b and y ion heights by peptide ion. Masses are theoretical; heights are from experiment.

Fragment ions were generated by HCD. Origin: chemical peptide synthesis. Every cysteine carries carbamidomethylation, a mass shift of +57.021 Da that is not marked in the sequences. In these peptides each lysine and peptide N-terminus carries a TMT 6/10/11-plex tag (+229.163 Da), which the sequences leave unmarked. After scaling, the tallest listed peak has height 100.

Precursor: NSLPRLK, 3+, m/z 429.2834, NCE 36
(323.234 2) y3 2+
(344.213 22) b1
(371.760 35) y4 2+
(376.276 65) y1
(399.245 28) b5 2+
(428.303 8) y5 2+
(431.245 100) b2
(471.819 12) y6 2+
(489.360 53) y2
(544.329 55) b3
(641.382 3) b4
(742.514 4) y4

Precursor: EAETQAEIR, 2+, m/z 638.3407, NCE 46
(175.119 100) y1
(288.203 91) y2
(359.213 44) b1
(417.246 5) y3
(430.250 32) b2
(488.283 8) y4
(559.292 72) b3
(616.341 12) y5
(660.340 35) b4
(717.389 19) y6
(788.399 43) b5
(846.432 4) y7
(859.436 20) b6
(917.469 19) y8
(988.478 9) b7

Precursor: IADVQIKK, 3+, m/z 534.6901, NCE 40
(343.254 40) b1
(367.270 6) y2 2+
(376.276 71) y1
(414.291 14) b2
(423.812 10) y3 2+
(487.842 10) y4 2+
(529.318 100) b3
(537.376 70) y5 2+
(594.889 17) y6 2+
(613.897 10) b7 2+
(628.387 22) b4
(630.408 41) y7 2+
(733.534 12) y2
(756.445 32) b5
(846.618 8) y3
(869.529 13) b6
(974.676 6) y4
(1073.745 3) y5
(1188.772 6) y6
(1259.809 5) y7

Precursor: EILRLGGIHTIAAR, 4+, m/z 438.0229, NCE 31
(175.119 18) y1
(215.642 1) y4 2+
(246.156 5) y2
(266.166 1) y5 2+
(317.193 54) y3
(334.696 8) y6 2+
(359.213 7) b1
(371.245 5) b4 2+
(406.922 15) b9 3+
(426.598 2) y12 3+
(430.277 49) y4
(440.605 16) b10 3+
(448.259 3) y9 2+
(456.297 1) b6 2+
(464.293 2) y13 3+
(472.297 15) b2
(478.299 2) b11 3+
(484.808 40) b7 2+
(501.978 2) b12 3+
(504.801 3) y10 2+
(525.658 6) b13 3+
(531.325 60) y5
(541.350 100) b8 2+
(585.381 4) b3
(609.880 28) b9 2+
(639.394 1) y12 2+
(660.404 3) b10 2+
(668.384 2) y6
(695.936 1) y13 2+
(968.609 4) b7
(1081.693 3) b8